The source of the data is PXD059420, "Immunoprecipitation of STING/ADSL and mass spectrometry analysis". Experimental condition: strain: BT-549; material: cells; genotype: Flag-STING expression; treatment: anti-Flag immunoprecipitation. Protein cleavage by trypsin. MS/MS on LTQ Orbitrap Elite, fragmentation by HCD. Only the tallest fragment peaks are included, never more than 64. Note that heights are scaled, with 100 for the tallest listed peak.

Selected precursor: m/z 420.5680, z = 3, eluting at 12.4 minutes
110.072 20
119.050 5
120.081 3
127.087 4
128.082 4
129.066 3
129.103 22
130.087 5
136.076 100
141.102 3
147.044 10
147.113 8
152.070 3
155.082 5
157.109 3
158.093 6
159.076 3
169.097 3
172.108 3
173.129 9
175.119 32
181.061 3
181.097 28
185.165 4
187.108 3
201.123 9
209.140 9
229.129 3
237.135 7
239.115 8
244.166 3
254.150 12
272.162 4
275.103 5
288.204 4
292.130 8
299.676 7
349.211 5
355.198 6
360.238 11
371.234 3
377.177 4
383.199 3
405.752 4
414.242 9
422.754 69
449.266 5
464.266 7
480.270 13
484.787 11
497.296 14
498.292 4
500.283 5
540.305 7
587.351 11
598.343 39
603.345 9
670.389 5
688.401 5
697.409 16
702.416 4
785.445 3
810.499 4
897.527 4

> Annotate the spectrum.
mz,ion
175.119,y1
360.238,y3
497.296,y4
598.343,y5
299.676,y5++
697.409,y6
349.211,y6++
810.499,y7
405.752,y7++
897.527,y8
449.266,y8++
484.787,y9++
292.130,b2
157.109,y1-H2O
158.093,y1-NH3
172.108,y3-NH3++
480.270,y4-NH3
540.305,y10-NH3++
275.103,b2-NH3
159.076,internal-AS
173.129,internal-SL-CO
201.123,internal-SL
239.115,internal-TH
254.150,internal-ASL-H2O
272.162,internal-ASL
110.072,imm. H
136.076,imm. Y

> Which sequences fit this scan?
- YQASLVTHGKR (near certain)

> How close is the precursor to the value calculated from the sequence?
Calculated m/z: 420.5667; error: +3.1 ppm.

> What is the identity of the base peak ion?
The annotation at m/z 136.076 is imm. Y, which stands for the immonium ion of tyrosine.

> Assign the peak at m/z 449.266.
The m/z 449.266 peak is y8++, meaning the last 8 residues (SLVTHGKR), charge 2+.

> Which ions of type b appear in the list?
b2.